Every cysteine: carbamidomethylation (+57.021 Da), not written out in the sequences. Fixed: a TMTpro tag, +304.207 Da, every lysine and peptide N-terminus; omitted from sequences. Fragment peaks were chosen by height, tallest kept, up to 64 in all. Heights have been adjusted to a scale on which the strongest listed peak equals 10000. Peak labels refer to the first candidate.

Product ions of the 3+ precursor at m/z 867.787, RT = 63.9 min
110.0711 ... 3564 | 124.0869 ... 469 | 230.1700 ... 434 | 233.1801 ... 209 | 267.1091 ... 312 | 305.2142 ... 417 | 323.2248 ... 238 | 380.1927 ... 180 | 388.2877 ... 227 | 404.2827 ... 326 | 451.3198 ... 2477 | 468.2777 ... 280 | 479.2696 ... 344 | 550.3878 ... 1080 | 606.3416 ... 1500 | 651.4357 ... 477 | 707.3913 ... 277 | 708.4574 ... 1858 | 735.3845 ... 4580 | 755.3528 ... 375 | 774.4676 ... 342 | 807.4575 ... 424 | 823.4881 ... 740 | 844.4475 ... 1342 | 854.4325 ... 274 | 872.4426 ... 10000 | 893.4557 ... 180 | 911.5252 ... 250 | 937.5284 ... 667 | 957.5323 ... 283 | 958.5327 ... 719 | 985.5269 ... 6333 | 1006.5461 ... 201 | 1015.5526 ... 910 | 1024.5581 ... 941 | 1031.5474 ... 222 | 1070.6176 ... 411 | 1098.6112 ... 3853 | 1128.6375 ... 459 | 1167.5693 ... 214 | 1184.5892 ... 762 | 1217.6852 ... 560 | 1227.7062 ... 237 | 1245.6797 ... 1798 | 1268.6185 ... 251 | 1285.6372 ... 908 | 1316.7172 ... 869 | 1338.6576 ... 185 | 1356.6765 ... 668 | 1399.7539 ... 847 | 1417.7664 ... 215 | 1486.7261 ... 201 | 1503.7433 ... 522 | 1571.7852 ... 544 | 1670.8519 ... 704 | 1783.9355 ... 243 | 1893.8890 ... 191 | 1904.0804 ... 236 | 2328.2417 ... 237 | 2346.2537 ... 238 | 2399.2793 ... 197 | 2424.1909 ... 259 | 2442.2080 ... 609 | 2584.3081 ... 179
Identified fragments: 451.3198 y1; 550.3878 y2; 651.4357 y3; 708.4574 y4; 823.4881 y5; 937.5284 y6; 1024.5581 y7; 1184.5892 y8; 1285.6372 y9; 1356.6765 y10; 1503.7433 y11; 404.2827 b1; 606.3416 b3; 735.3845 b4; 872.4426 b5; 985.5269 b6; 1098.6112 b7; 1245.6797 b8; 1316.7172 b9; 1417.7664 b10; 1893.8890 b14; 1006.5461 y7-H2O; 1167.5693 y8-NH3; 1268.6185 y9-NH3; 1338.6576 y10-H2O; 1486.7261 y11-NH3; 854.4325 b5-H2O; 1399.7539 b10-H2O; 707.3913 a4; 844.4475 a5; 957.5323 a6; 1070.6176 a7; 1217.6852 a8; 267.1091 internal EH; 380.1927 internal EHL; 110.0711 H immonium; 305.2142 intact tag
Potential peptides:
- VSDEHLLFATCSNDGTVK | 99%
Modified residues: only the fixed ones; Calculated mass: 2600.3401 Da; Matched intensity: 84%; Bond coverage: 16 of 17

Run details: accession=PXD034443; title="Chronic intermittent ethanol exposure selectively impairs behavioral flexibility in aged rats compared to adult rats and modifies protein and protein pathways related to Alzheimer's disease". The biological source of the sample is Rattus norvegicus. The proteins had been digested by trypsin. For these measurements the instrument was Q Exactive HF.